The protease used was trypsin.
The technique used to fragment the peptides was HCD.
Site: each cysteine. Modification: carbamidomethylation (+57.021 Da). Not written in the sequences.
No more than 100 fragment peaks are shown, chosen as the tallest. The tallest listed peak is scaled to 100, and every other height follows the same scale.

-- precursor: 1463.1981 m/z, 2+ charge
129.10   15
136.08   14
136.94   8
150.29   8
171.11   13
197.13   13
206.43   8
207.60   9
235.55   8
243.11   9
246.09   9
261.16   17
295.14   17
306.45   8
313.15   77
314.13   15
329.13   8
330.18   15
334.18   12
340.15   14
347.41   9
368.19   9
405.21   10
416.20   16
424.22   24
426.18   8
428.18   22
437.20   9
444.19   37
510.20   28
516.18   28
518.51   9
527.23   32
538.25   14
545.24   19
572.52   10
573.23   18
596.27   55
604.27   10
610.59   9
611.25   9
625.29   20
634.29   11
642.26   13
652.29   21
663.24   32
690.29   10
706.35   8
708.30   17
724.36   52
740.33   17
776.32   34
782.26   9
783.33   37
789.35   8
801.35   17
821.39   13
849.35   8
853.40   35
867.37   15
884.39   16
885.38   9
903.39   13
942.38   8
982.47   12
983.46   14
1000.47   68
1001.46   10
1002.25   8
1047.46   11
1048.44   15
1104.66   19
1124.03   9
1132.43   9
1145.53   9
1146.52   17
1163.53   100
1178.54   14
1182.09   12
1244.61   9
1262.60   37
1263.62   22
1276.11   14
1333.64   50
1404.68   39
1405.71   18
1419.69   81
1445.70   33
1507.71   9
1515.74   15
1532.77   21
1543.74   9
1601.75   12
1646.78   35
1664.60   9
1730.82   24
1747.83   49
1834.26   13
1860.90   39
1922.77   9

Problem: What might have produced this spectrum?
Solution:
- ELDPTNMTYITNQAAVYFEKGDYNK (0.99)

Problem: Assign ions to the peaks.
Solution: {"y9+": 1163.53, "int(PTN)": 313.15, "y8+": 1000.47, "y5+": 596.27, "y6+": 724.36, "y11+": 1333.64, "y15+": 1747.83, "y12+": 1404.68, "y16+": 1860.90, "int(PTNM)": 444.19, "b7-H2O+": 783.33, "y10+": 1262.60, "y14+": 1646.78, "y7+": 853.40, "int(NMTY)": 510.20, "y3+": 424.22, "y15-NH3+": 1730.82, "int(DPTN)": 428.18, "b6-H2O+": 652.29, "int(PTNMT)": 545.24, "b7+": 801.35, "int(PTN-H2O)": 295.14, "y2+": 261.16, "int(PTNMTY)": 708.30, "y9-NH3+": 1146.52, "b8-H2O+": 884.39, "int(DPT)": 314.13, "y1-H2O+": 129.10, "b5-H2O+": 538.25, "b3-H2O+": 340.15, "b10+": 1178.54, "y22-NH3++": 1276.11, "imm(Y)": 136.08, "int(AV)": 171.11, "y8-H2O+": 982.47, "int(AVY)": 334.18, "b9-H2O+": 1047.46, "int(FEK)": 405.21, "b8-NH3+": 885.38, "int(NM)": 246.09, "y10-H2O+": 1244.61, "y9-H2O+": 1145.53, "int(NQ)": 243.11, "b4-H2O+": 437.20, "y6-H2O+": 706.35}

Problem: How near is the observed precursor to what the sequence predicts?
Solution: Expected m/z 1463.1842; deviation +9.5 ppm.

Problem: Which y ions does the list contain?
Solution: y2, y3, y5, y6, y7, y8, y9, y10, y11, y12, y14, y15 and y16.

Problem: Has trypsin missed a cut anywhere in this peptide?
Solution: Uncut after K20; total 1.

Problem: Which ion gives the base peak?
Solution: The peak at m/z 1163.53 is the ion y9+, which here means the last 9 residues (YFEKGDYNK), charge 1+.